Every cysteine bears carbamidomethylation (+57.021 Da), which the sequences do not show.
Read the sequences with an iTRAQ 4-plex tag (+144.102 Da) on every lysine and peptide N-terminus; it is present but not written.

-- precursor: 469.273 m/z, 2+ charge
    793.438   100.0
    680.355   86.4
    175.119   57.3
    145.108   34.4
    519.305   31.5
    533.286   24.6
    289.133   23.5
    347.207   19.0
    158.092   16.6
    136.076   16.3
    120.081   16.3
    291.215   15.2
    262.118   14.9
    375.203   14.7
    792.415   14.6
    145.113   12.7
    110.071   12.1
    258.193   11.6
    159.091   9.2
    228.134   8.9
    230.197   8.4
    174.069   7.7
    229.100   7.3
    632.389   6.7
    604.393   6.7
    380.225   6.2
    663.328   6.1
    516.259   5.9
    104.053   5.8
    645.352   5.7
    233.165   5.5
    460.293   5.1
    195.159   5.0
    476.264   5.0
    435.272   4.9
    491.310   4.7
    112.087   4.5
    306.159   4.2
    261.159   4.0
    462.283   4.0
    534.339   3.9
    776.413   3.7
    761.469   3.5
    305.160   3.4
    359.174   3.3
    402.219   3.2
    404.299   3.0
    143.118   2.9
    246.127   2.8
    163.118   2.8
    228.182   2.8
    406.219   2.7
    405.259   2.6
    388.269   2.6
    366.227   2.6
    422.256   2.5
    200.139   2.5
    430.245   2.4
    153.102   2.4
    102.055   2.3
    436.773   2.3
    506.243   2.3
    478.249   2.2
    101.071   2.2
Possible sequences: {"IFGGIMR": "near certain"}
Modified residues: only the fixed ones
Formula: C40[13C]3H72N11[15N]O9S
Intensity explained: 57%
Cleavages seen: 6 of 6
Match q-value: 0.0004
From protein: Succinate--CoA ligase [ADP-forming] subunit beta, mitochondrial (Sucla2, Q9Z2I9)
Location: 377-383
Species: Mus musculus
Residues whose order the peaks leave open: none
Assignments:
    793.438   100.0 (none)
    680.355   86.4 (y6+)
    175.119   57.3 (y1+)
    145.108   34.4 (intact tag)
    519.305   31.5 (b4+)
    533.286   24.6 (y5+)
    289.133   23.5 (y2-NH3+)
    347.207   19.0 (none)
    158.092   16.6 (y1-NH3+)
    136.076   16.3 (none)
    120.081   16.3 (F immonium)
    291.215   15.2 (none)
    262.118   14.9 (int. FGG)
    375.203   14.7 (int. FGGI)
    792.415   14.6 (none)
    145.113   12.7 (none)
    110.071   12.1 (none)
    258.193   11.6 (b1+)
    159.091   9.2 (none)
    228.134   8.9 (int. GGI)
    230.197   8.4 (a1+)
    174.069   7.7 (none)
    229.100   7.3 (none)
    632.389   6.7 (b5+)
    604.393   6.7 (a5+)
    380.225   6.2 (none)
    663.328   6.1 (y6-NH3+)
    516.259   5.9 (y5-NH3+)
    104.053   5.8 (M immonium)
    645.352   5.7 (none)
    233.165   5.5 (none)
    460.293   5.1 (none)
    195.159   5.0 (none)
    476.264   5.0 (y4+)
    435.272   4.9 (none)
    491.310   4.7 (a4+)
    112.087   4.5 (R-NH3 immonium)
    306.159   4.2 (y2+)
    261.159   4.0 (none)
    462.283   4.0 (b3+)
    534.339   3.9 (none)
    776.413   3.7 (none)
    761.469   3.5 (none)
    305.160   3.4 (none)
    359.174   3.3 (int. GGIM)
    402.219   3.2 (y3-NH3+)
    404.299   3.0 (none)
    143.118   2.9 (none)
    246.127   2.8 (none)
    163.118   2.8 (none)
    228.182   2.8 (none)
    406.219   2.7 (none)
    405.259   2.6 (b2+)
    388.269   2.6 (none)
    366.227   2.6 (none)
    422.256   2.5 (none)
    200.139   2.5 (none)
    430.245   2.4 (none)
    153.102   2.4 (none)
    102.055   2.3 (none)
    436.773   2.3 (none)
    506.243   2.3 (none)
    478.249   2.2 (none)
    101.071   2.2 (none)

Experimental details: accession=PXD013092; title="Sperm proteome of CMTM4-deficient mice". The sample under study is from Mus musculus. Experimental condition: material: sperm; itraq mix: Cmtm4 knockout and wild type. Proteins were proteolysed with trypsin. The instrument used was Q Exactive.